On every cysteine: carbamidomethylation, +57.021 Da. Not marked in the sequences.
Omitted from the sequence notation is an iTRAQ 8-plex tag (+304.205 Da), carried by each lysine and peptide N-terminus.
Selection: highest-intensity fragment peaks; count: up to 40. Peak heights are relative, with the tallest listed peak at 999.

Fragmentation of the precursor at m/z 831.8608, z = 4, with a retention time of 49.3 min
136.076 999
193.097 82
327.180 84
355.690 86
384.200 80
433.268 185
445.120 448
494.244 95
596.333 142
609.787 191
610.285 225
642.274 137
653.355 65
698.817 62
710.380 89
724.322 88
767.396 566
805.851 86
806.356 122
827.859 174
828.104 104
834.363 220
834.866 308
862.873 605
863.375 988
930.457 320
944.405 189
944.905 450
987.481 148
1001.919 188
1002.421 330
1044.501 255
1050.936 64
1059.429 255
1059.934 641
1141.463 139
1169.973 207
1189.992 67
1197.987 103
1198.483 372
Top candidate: GAYGGGYGGYDDYGGYNDGYGFGSDRFGR (0.99)
Modified residues: only the fixed ones
Molecular formula: C141[13C]7H194N39[15N]O49
Mass error: +0.5 ppm
Share of listed intensity explained: 67%
Bond coverage: 16 of 28
Measured neutral mass: 3323.414 Da
Order not shown by the fragments: G1-A2, N17-D18, G19-R29
Fragment annotation: 136.076 [imm(Y)]; 433.268 [b(2)]; 596.333 [b(3)]; 609.787 [y(11)++]; 610.285 [y(11)++ 13C]; 653.355 [b(4)]; 710.380 [b(5)]; 724.322 [y(13)++]; 767.396 [b(6)]; 805.851 [y(14)++]; 806.356 [y(14)++ 13C]; 834.363 [y(15)++]; 834.866 [y(15)++ 13C]; 862.873 [y(16)++]; 863.375 [y(16)++ 13C]; 930.457 [b(7)]; 944.405 [y(17)++]; 987.481 [b(8)]; 1001.919 [y(18)++]; 1002.421 [y(18)++ 13C]; 1044.501 [b(9)]; 1059.429 [y(19)++]; 1197.987 [y(22)++]

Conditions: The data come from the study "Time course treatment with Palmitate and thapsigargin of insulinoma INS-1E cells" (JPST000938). The biological source of the sample is Rattus rattus. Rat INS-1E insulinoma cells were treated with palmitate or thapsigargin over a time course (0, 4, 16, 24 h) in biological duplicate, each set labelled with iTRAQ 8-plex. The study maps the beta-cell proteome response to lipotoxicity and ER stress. Conditions of this sample: material: INS-1E insulinoma cells; strain: INS-1E. For digestion, trypsin was used. Instrument and fragmentation method: LTQ Orbitrap Velos, HCD.